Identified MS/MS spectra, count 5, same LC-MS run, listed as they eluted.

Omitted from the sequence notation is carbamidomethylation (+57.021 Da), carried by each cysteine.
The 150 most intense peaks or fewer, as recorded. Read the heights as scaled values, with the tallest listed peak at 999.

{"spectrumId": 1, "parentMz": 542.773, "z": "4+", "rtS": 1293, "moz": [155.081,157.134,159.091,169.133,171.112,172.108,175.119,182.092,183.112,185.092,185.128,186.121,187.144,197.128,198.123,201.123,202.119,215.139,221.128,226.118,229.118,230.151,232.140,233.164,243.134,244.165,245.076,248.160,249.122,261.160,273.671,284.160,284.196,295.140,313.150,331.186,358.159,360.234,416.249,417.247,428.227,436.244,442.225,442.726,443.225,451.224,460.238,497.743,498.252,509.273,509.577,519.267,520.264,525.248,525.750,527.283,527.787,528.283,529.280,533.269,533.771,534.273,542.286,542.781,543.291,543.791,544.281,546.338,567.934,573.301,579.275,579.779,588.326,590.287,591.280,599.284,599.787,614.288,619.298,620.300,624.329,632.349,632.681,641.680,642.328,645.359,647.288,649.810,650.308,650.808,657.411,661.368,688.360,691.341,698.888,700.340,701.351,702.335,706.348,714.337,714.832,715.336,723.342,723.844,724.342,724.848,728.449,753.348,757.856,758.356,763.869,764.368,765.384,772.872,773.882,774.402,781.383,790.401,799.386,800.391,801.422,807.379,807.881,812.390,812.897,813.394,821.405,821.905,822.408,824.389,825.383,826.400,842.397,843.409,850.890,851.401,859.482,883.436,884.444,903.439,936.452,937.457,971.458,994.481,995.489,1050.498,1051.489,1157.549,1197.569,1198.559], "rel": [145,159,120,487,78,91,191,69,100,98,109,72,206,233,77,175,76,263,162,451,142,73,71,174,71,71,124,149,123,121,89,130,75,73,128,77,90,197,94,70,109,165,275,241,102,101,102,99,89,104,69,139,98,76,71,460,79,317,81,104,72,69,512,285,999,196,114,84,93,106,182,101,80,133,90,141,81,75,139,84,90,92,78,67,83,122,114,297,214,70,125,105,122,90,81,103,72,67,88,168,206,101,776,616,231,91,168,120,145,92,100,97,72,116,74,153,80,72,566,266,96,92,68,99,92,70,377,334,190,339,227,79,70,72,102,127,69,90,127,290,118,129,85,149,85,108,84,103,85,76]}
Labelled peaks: a2 187.144 | b2-18 197.128 | b2 215.139 | y2-18 230.151 | y2 248.160 | b3-18 284.160 | internal SPQ-18 295.140 | internal SPQ 313.150 | y4 436.244 | b5-18 509.273 | b5 527.283 | b5 iso1 528.283 | y5 573.301 | y10-18^2 590.287 | y10^2 599.284 | y10^2 iso1 599.787 | b6 624.329 | y11^2 649.810 | y11^2 iso1 650.308 | y11^2 iso2 650.808 | y6 702.335 | y12-18^2 714.337 | y12-17^2 714.832 | y12-17^2 iso1 715.336 | y12^2 723.342 | y12^2 iso1 723.844 | y12^2 iso2 724.342 | y12^2 iso3 724.848 | y13-18^2 763.869 | y13-18^2 iso1 764.368 | y13^2 772.872 | y7-18 781.383 | y7 799.386 | y7 iso1 800.391 | y14-18^2 812.390 | y14-18^2 iso1 812.897 | y14-18^2 iso2 813.394 | y14^2 821.405 | y14^2 iso1 821.905 | y14^2 iso2 822.408 | y8 936.452 | y8 iso1 937.457 | y9 1050.498 | y10 1197.569
Peptide call: LTSPQPVFTFNHPEHSTTK
Conf.: firm, 99%

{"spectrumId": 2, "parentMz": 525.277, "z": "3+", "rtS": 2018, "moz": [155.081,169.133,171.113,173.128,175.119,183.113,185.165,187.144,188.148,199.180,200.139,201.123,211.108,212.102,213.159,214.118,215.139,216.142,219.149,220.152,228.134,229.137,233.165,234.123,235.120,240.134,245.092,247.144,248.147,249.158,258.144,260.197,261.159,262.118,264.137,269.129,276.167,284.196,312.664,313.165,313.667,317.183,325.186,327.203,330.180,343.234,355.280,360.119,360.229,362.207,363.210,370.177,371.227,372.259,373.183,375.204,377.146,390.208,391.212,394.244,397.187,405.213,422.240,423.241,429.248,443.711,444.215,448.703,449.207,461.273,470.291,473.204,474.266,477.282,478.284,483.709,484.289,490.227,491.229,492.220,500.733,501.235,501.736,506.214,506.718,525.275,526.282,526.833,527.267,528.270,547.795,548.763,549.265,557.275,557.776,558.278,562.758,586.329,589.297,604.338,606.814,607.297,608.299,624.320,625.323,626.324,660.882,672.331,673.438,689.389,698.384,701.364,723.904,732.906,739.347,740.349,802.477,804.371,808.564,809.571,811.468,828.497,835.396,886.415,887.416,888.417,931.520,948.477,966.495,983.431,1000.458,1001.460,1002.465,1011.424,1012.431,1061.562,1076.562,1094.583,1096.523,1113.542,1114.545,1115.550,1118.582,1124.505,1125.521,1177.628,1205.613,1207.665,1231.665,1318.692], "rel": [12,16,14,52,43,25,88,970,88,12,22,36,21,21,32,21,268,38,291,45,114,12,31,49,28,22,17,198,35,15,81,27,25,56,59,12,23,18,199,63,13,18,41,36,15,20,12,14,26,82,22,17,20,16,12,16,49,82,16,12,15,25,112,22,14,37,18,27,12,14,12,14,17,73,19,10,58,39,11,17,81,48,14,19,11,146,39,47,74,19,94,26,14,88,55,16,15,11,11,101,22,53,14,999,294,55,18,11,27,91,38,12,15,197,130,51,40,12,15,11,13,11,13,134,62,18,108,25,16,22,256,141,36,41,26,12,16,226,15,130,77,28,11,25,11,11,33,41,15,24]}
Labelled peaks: y1 175.119 | internal VI-28 185.165 | a2 187.144 | a2 iso1 188.148 | internal IN-28 200.139 | internal VI 213.159 | b2 215.139 | b2 iso1 216.142 | internal FV-28 219.149 | internal FV-28 iso1 220.152 | internal IN 228.134 | internal IN iso1 229.137 | internal LF-28 233.165 | internal NF-28 234.123 | internal PH 235.120 | internal FV 247.144 | internal FV iso1 248.147 | internal LF 261.159 | internal NF 262.118 | y4^2 264.137 | y2 276.167 | y5^2 312.664 | y5^2 iso1 313.165 | y5^2 iso2 313.667 | internal VIN 327.203 | internal LFV 360.229 | b3 362.207 | b3 iso1 363.210 | y6^2 370.177 | y3-17 373.183 | internal INF 375.204 | internal NFD 377.146 | y3 390.208 | y3 iso1 391.212 | y7^2 443.711 | y7^2 iso1 444.215 | b4 461.273 | internal INFD 490.227 | internal INFD iso1 491.229 | y8-17^2 492.220 | y8^2 500.733 | y8^2 iso1 501.235 | y8^2 iso2 501.736 | parent^3 525.275 | y4 527.267 | y4 iso1 528.270 | y9-17^2 548.763 | y9-17^2 iso1 549.265 | y9^2 557.275 | y9^2 iso1 557.776 | y9^2 iso2 558.278 | y10^2 606.814 | y5-17 607.297 | y5-17 iso1 608.299 | y5 624.320 | y5 iso1 625.323 | y5 iso2 626.324 | y6 739.347 | y6 iso1 740.349 | y7 886.415 | y7 iso1 887.416 | y7 iso2 888.417 | y8-17 983.431 | y8 1000.458 | y8 iso1 1001.460 | y8 iso2 1002.465 | y9-17 1096.523 | y9 1113.542 | y9 iso1 1114.545 | y9 iso2 1115.550
Peptide call: TLFVINFDPHNTR
Conf.: firm, 99%

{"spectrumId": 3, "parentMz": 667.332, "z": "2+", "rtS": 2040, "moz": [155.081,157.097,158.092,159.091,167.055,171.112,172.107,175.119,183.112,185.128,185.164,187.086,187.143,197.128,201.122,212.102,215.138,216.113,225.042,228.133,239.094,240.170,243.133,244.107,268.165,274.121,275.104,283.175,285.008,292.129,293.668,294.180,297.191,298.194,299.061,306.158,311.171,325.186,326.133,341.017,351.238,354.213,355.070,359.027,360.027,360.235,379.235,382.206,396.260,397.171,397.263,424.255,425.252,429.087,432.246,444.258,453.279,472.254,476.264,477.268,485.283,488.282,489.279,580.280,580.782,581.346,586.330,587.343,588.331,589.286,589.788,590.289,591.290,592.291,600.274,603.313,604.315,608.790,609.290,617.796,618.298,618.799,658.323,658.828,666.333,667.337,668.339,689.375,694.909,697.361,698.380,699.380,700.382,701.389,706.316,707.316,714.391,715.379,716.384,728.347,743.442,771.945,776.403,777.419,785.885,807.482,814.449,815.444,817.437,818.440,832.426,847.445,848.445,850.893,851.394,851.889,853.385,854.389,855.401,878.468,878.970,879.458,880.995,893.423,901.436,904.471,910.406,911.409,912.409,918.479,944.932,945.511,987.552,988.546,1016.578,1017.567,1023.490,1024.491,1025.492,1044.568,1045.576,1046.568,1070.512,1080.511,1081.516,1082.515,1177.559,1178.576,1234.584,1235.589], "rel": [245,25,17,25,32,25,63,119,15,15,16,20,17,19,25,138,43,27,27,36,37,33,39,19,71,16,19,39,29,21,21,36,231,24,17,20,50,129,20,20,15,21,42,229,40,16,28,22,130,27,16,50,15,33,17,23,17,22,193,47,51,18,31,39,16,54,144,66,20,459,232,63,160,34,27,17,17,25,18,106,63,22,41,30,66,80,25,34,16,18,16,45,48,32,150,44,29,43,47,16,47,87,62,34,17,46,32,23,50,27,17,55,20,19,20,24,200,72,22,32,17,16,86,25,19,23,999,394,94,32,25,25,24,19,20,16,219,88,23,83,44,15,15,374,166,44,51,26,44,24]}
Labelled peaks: internal GP 155.081 | b2 157.097 | y1-17 158.092 | internal GL 171.112 | y1 175.119 | internal GPG 212.102 | internal GLG 228.133 | internal PGL 268.165 | a4 283.175 | y2 306.158 | b4 311.171 | internal GPGL 325.186 | a5 396.260 | a5 iso1 397.263 | b5 424.255 | internal PGLGF 472.254 | y4 476.264 | y4 iso1 477.268 | y11-18^2 580.280 | y11-18^2 iso1 580.782 | y11^2 589.286 | y11^2 iso1 589.788 | y11^2 iso2 590.289 | y5 591.290 | y5 iso1 592.291 | y12-18^2 608.790 | y12-18^2 iso1 609.290 | y12^2 617.796 | y12^2 iso1 618.298 | y12^2 iso2 618.799 | parent-18^2 658.323 | parent-18^2 iso1 658.828 | y6 706.316 | y6 iso1 707.316 | y7 853.385 | y7 iso1 854.389 | y8 910.406 | y8 iso1 911.409 | y8 iso2 912.409 | y9 1023.490 | y9 iso1 1024.491 | y9 iso2 1025.492 | y10 1080.511 | y10 iso1 1081.516 | y10 iso2 1082.515 | y11 1177.559 | y12 1234.584 | y12 iso1 1235.589
Peptide call: VGPGLGFDDGLMR
Conf.: firm, 99%

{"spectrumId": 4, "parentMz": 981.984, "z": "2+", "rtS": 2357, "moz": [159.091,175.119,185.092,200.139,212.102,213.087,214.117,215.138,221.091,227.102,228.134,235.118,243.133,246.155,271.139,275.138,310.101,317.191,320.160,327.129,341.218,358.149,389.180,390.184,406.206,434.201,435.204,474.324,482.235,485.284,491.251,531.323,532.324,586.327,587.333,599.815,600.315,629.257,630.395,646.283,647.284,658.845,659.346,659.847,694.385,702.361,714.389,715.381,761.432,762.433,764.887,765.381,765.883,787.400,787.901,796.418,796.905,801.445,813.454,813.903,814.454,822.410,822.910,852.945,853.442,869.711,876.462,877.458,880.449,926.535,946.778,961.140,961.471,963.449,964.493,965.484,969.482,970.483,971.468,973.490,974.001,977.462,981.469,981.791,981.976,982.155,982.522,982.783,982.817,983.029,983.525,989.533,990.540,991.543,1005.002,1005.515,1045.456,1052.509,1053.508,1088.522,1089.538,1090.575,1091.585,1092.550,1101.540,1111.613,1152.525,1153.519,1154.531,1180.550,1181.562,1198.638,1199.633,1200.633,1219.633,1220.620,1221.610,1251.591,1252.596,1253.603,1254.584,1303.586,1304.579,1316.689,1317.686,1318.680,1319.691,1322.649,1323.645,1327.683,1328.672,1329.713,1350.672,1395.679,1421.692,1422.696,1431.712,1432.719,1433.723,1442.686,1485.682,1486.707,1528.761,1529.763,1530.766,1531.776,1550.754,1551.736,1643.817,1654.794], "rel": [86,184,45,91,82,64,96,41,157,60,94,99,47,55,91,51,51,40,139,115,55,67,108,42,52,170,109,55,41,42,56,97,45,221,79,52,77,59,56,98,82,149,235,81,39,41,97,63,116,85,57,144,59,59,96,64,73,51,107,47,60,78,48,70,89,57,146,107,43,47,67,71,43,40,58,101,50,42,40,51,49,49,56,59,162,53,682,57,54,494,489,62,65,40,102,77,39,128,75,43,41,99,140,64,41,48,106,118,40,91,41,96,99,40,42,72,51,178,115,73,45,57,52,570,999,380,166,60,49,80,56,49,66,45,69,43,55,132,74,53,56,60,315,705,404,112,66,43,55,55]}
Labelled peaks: y1 175.119 | b2 221.091 | y2 246.155 | internal GVN 271.139 | y3 317.191 | b3 320.160 | internal NPD 327.129 | a4 406.206 | b4 434.201 | y5 531.323 | y5 iso1 532.324 | b6-17 629.257 | y6 630.395 | b6 646.283 | b6 iso1 647.284 | y12^2 658.845 | y12^2 iso1 659.346 | y12^2 iso2 659.847 | y7 761.432 | y7 iso1 762.433 | y14^2 764.887 | y8 876.462 | y8 iso1 877.458 | y9 989.533 | y9 iso1 990.540 | y9 iso2 991.543 | y11 1219.633 | y12 1316.689 | y12 iso1 1317.686 | y12 iso2 1318.680 | y12 iso3 1319.691 | y13 1431.712 | y13 iso1 1432.719 | y13 iso2 1433.723 | y14 1528.761 | y14 iso1 1529.763 | y14 iso2 1530.766 | y14 iso3 1531.776
Peptide call: YGVNPDPETLDMVTLAAR at M+1
Conf.: good, 90%

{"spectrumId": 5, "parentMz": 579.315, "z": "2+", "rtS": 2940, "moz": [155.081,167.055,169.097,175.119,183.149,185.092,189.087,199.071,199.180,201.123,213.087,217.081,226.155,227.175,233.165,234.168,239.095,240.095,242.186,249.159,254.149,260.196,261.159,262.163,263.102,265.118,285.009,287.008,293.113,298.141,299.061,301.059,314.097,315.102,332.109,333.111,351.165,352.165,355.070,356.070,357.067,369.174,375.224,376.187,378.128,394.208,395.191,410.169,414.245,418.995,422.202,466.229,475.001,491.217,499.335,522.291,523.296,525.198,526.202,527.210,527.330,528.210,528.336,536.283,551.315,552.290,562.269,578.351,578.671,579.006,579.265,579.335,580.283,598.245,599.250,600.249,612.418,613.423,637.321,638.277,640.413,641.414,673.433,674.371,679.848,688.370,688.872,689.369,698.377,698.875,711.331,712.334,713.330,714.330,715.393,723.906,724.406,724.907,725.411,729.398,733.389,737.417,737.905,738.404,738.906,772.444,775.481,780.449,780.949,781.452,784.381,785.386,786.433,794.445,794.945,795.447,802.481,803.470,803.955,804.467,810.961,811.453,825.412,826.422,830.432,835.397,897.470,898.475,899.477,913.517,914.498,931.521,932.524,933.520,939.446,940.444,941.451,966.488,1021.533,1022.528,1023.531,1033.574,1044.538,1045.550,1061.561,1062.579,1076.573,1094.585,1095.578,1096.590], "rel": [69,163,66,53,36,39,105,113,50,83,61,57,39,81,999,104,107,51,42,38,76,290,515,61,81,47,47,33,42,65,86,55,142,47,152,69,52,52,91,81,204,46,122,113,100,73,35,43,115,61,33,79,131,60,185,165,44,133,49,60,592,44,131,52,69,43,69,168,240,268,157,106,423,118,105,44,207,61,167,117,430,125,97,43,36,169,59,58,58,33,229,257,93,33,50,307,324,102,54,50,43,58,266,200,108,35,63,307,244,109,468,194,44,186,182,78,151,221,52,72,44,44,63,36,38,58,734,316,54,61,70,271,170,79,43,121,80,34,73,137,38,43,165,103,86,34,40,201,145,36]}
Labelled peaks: a2 233.165 | a2 iso1 234.168 | y2-18 242.186 | y2 260.196 | b2 261.159 | b2 iso1 262.163 | y3 375.224 | internal LFD 376.187 | internal DFD 378.128 | internal FDF 410.169 | y4 522.291 | y4 iso1 523.296 | internal FDFD 525.198 | internal FDFD iso1 526.202 | y5 637.321 | y6 784.381 | y6 iso1 785.386 | y7 897.470 | y7 iso1 898.475 | y7 iso2 899.477 | y8 1044.538 | y8 iso1 1045.550
Peptide call: IFLFDFDLK
Conf.: firm, 98%
Another precursor seems to contribute: RISGLIYEETRGVLK (3+), giving b4 414.245 | b5 527.330 | b6 640.413 | y6 673.433 | y7 802.481 | y8 931.521 | b8 932.524 | b9 1061.561 | y9 1094.585

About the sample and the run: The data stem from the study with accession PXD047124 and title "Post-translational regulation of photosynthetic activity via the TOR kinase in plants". The analysed material came from Nicotiana benthamiana. Peptides were generated by digestion with trypsin. Acquisition details: instrument Q Exactive, fragmentation HCD.